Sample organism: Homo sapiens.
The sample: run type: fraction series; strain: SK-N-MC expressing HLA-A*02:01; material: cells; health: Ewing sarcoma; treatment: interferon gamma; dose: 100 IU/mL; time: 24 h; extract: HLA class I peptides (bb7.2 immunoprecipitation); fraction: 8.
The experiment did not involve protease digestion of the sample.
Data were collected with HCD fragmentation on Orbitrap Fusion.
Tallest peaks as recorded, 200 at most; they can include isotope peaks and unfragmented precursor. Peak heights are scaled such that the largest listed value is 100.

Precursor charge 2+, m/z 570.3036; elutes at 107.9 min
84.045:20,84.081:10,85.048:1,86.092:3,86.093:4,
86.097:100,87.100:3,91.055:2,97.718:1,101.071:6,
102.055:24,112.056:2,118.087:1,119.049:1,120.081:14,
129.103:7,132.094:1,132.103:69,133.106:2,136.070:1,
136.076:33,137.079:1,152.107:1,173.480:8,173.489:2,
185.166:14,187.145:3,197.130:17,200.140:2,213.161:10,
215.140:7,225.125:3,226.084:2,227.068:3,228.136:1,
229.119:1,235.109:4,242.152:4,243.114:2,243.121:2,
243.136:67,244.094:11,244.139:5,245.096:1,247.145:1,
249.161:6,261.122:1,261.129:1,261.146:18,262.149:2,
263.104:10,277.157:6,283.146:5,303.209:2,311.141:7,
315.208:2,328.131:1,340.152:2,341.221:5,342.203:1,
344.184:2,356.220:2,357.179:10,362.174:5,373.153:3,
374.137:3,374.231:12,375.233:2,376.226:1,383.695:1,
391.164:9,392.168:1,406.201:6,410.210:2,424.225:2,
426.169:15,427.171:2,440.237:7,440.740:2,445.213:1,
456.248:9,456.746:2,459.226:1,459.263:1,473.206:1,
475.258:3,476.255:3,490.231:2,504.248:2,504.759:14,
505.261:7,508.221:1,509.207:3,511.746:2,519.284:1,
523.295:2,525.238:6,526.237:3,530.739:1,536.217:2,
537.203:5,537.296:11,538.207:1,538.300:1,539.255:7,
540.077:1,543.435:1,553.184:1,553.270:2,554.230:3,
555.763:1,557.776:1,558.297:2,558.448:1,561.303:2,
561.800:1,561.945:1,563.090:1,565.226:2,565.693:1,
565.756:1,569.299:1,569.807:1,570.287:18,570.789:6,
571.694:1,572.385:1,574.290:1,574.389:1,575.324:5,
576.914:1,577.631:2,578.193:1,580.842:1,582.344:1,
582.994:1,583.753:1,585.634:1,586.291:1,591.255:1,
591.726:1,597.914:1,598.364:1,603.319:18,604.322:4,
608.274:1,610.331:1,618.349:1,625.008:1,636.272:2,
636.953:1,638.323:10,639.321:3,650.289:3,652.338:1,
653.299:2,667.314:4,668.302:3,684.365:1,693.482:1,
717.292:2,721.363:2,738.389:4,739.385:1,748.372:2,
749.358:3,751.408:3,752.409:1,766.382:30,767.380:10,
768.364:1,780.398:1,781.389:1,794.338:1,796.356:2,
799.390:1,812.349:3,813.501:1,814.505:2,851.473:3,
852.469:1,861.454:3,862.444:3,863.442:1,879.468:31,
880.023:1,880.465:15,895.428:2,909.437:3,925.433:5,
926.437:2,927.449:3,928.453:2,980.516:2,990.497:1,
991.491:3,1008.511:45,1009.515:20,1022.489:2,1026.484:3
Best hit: VLQDFYLEL [almost certain]
Modifications: none; Molecular formula: C55H82N10O16; Matched intensity: 70%; Bonds covered: 7 of 8; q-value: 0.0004; Observed mass: 1138.593 Da; Residues whose order the peaks leave open: V1-L2
Ion assignments:
- 84.045: Imm-E-H2O
- 85.048: Imm-E-H2O M+1
- 86.097: Imm-L/I
- 87.100: Imm-L/I M+1
- 101.071: Imm-Q
- 102.055: Imm-E
- 120.081: Imm-F
- 132.103: y1
- 133.106: y1 M+1
- 136.076: Imm-Y
- 137.079: Imm-Y M+1
- 185.166: a2
- 213.161: b2
- 235.109: internal DF-CO
- 242.152: internal LQ
- 243.136: y2-H2O
- 244.094: internal QD
- 244.139: y2-H2O M+1
- 245.096: internal QD M+1
- 249.161: internal YL-CO
- 261.146: y2
- 262.149: y2 M+1
- 263.104: internal DF
- 277.157: internal YL
- 283.146: internal FY-CO
- 311.141: internal FY
- 341.221: b3
- 356.220: y3-H2O
- 357.179: internal LQD
- 374.231: y3
- 375.233: y3 M+1
- 391.164: internal QDF
- 392.168: internal QDF M+1
- 406.201: internal YLE
- 424.225: internal FYL
- 426.169: internal DFY
- 427.171: internal DFY M+1
- 456.248: b4
- 504.248: internal LQDF
- 519.284: y4-H2O
- 537.296: y4
- 538.300: y4 M+1
- 539.255: internal DFYL
- 553.270: internal FYLE
- 554.230: internal QDFY
- 561.303: p-H2O++
- 561.800: p-H2O++ M+1
- 575.324: a5
- 586.291: b5-NH3
- 603.319: b5
- 604.322: b5 M+1
- 684.365: y5
- 738.389: a6
- 739.385: a6 M+1
- 748.372: b6-H2O
- 749.358: b6-NH3
- 766.382: b6
- 767.380: b6 M+1
- 781.389: y6-H2O
- 799.390: y6
- 851.473: a7
- 852.469: a7 M+1
- 861.454: b7-H2O
- 862.444: b7-NH3
- 863.442: b7-NH3 M+1
- 879.468: b7
- 880.465: b7 M+1
- 909.437: y7-H2O
- 927.449: y7
- 928.453: y7 M+1
- 980.516: a8
- 990.497: b8-H2O
- 991.491: b8-NH3
- 1008.511: b8
- 1009.515: b8 M+1